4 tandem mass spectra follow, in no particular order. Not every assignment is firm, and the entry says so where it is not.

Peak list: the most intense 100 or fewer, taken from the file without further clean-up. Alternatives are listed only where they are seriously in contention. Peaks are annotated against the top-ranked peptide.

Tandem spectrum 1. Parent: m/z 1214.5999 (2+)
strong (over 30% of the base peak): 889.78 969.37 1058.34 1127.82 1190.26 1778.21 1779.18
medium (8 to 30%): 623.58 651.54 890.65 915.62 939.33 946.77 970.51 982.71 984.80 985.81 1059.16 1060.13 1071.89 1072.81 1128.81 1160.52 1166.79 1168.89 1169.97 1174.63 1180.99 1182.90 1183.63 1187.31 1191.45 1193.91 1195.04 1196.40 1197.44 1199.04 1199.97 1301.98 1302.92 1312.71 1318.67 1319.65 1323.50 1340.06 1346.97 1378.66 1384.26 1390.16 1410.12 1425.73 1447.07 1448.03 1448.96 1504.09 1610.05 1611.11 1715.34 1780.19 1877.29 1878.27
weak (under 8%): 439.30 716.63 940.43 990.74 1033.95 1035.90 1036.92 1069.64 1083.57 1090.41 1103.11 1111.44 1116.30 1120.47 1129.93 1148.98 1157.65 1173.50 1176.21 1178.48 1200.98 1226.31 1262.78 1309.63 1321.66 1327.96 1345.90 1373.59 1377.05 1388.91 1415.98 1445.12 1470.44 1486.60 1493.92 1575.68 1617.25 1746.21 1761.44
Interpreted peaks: 716.63 is y6, 915.62 is y8, 1127.82 is y10, 1199.04 is y11, 1345.90 is y12, 1447.07 is y13, 1610.05 is y14, 1778.21 is y16, 889.78 is y16²⁺, 1877.29 is y17, 939.33 is y17²⁺, 439.30 is b3, 651.54 is b5, 982.71 is b8, 1301.98 is b11, 1180.99 is y11-H2O, 1327.96 is y12-H2O, 623.58 is a5, 1128.81 is y10 iso1, 1199.97 is y11 iso1, 1302.92 is b11 iso1, 1448.03 is y13 iso1, 1611.11 is y14 iso1, 1779.18 is y16 iso1, 1878.27 is y17 iso1
Assignment: YGW[Dioxidation]IVPAYTM[Oxidation]APDAQDVTLLR
Est. probability: 85%
Could also be: none of these, 15%
Modified residues: dioxidation on W3 and oxidation on M10 | Elemental formula: C110H166N26O34S

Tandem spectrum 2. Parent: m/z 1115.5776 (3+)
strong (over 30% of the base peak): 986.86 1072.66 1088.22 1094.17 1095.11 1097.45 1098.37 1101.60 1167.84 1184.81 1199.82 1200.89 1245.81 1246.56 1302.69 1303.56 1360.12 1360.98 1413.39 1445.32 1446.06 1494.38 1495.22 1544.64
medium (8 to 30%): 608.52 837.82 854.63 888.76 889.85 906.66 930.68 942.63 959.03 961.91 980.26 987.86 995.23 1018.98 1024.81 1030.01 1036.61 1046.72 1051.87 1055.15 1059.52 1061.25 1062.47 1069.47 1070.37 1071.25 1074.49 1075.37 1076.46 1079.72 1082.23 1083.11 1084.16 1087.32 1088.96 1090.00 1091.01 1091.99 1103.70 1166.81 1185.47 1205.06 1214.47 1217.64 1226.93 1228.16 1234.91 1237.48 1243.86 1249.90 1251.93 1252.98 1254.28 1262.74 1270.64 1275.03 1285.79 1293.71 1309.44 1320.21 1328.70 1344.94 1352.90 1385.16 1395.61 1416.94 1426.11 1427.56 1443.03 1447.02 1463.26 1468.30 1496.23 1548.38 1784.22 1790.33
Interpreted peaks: 1059.52 is y21²⁺, 1217.64 is y24²⁺, 1246.56 is y25²⁺, 1302.69 is y26²⁺, 1360.12 is y27²⁺, 1416.94 is y28²⁺, 1445.32 is y29²⁺, 1495.22 is y30²⁺, 1544.64 is y31²⁺, 1072.66 is y32³⁺, 854.63 is b8, 1385.16 is b28²⁺
Assignment: EKVVGIDLGTTNSAVAAMEGGKPTIITN[Deamidated]SEGQR
Est. probability: 65%
Could also be: EKVVGIDLGTTNSAVAAMEGGKPTIITNSEGQ[Deamidated]R, 15%; EKVVGIDLGTTN[Deamidated]SAVAAMEGGKPTIITNSEGQR, 5%

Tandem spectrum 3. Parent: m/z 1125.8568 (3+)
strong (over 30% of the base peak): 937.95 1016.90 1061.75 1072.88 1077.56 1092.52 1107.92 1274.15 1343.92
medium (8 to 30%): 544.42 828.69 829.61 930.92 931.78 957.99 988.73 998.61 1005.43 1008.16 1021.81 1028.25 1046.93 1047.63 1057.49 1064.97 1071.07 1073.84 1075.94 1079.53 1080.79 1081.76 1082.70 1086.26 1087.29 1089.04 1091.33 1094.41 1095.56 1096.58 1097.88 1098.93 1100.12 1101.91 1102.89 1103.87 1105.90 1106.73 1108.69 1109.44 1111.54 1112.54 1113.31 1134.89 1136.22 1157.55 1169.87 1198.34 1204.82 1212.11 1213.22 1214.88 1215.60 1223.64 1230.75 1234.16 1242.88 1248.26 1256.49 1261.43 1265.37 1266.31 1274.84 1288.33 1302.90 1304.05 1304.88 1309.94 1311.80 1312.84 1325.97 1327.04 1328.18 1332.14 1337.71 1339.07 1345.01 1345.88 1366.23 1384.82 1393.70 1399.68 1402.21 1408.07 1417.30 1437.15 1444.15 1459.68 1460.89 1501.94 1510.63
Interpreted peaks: 544.42 is y5, 828.69 is y9, 1072.88 is y11, 1302.90 is y13, 937.95 is y18²⁺, 988.73 is y19²⁺, 1016.90 is y20²⁺, 1274.15 is y25²⁺, 1510.63 is y29²⁺, 1230.75 is b12, 1343.92 is b13, 1501.94 is b15, 1345.01 is b13 iso1
Assignment: VSAVTDQQTGQDIGTTQN[Deamidated]DLDDDEGGGLALNAR
Est. probability: 50%
Could also be: VSAVTDQQTGQDIGTTQ[Deamidated]NDLDDDEGGGLALNAR, 25%; none of these, 25%

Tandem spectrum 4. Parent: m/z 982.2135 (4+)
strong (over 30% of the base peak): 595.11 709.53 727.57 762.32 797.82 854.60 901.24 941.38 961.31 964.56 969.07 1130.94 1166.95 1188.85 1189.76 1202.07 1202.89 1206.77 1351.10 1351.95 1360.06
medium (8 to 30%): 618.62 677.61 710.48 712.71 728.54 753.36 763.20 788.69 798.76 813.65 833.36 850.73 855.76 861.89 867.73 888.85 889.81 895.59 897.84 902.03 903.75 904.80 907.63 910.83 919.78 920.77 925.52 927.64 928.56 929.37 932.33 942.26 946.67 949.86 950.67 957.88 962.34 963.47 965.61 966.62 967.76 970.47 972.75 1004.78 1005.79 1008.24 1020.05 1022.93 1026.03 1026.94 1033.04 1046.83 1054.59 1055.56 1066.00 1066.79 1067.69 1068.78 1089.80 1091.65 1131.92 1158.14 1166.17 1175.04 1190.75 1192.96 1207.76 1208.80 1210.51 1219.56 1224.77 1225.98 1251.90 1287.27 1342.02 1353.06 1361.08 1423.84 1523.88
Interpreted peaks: 925.52 is y8, 1166.95 is y21²⁺, 1351.95 is y26²⁺, 727.57 is b7, 941.38 is b20²⁺, 728.54 is b7 iso1
Assignment: M[Oxidation]TPQPGVPAEEAGAAVAAESSTGTWTTVWTDGLTNLDR with a sodium ion in place of a proton (+21.982 Da); the site is not settled
Est. probability: 40%
Could also be: none of these, 60%

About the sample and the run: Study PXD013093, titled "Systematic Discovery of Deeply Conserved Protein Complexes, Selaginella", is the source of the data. The biological material was derived from Selaginella moellendorffii. The proteins had been digested by trypsin. Instrument for these spectra: Orbitrap Fusion Lumos. Fragments were measured at unit resolution, so match them within 0.5 m/z.